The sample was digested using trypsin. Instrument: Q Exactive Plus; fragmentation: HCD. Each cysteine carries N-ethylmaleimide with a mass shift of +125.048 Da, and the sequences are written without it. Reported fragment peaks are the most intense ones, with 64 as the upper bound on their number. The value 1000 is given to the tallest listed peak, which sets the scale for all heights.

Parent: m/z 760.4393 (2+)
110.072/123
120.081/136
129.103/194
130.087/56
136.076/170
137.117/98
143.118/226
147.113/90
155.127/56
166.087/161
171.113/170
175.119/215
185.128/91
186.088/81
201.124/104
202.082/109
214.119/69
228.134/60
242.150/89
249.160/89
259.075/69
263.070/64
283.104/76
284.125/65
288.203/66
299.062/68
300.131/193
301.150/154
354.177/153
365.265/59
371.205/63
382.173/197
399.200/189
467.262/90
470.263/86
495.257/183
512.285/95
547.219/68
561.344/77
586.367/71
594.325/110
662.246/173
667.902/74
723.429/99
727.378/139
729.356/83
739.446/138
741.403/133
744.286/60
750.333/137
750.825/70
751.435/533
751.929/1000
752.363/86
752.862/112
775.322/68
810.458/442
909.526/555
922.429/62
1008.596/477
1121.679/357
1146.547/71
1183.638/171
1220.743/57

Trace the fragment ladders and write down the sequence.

Precursor: m/z 760.4393; charge: 2+; neutral mass: 1518.864 Da.

y-ion series, C-terminus onward, starting at 19.018 (water plus a proton):
y1 175.119: +156.101 = R
y2 288.203: +113.084 = L/I
y ion 586.367: +298.164 = a gap of unknown composition
y ion 723.429: +137.062 = H
y ion 810.458: +87.029 = S
y ion 909.526: +99.068 = V
y ion 1008.596: +99.070 = V
y ion 1121.679: +113.083 = L/I
y ion 1220.743: +99.064 = V
MH+ minus the last y ion: 299.13 = a gap of unknown composition

With a proton (1.007) as the starting point, the b ladder from the N-terminus reads:
b2 186.088: +185.081 = a gap consistent with A + N, or G + Q
b3 300.131: +114.043 = N
b4 399.200: +99.069 = V
b5 512.285: +113.085 = L/I

Combined: [gap 185.081]NVLVVSH[gap 298.164]LR. These steps give only the mass of each gap. Leu and Ile weigh the same, so both are written L.

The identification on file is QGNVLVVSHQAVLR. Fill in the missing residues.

185.081 = QG (calculated 185.080)
298.164 = QAV (calculated 298.164)
The peptide's calculated mass is 1518.863 Da.

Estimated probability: 99%
Peak assignments: imm H (110.072); int AV-CO (143.118); int AV (171.113); y1 (175.119); b2 (186.088); int NV (214.119); b3-NH3 (283.104); y2 (288.203); b3 (300.131); a4 (371.205); b4-NH3 (382.173); b4 (399.200); b5-NH3 (495.257); b5 (512.285); y10 2+ (561.344); y5 (586.367); b6-NH3 (594.325); y12 2+ (667.902); y6 (723.429); precursor-H2O 2+ (751.435); precursor-NH3 2+ (751.929); y7 (810.458); y8 (909.526); y9 (1008.596); y10 (1121.679); y11 (1220.743)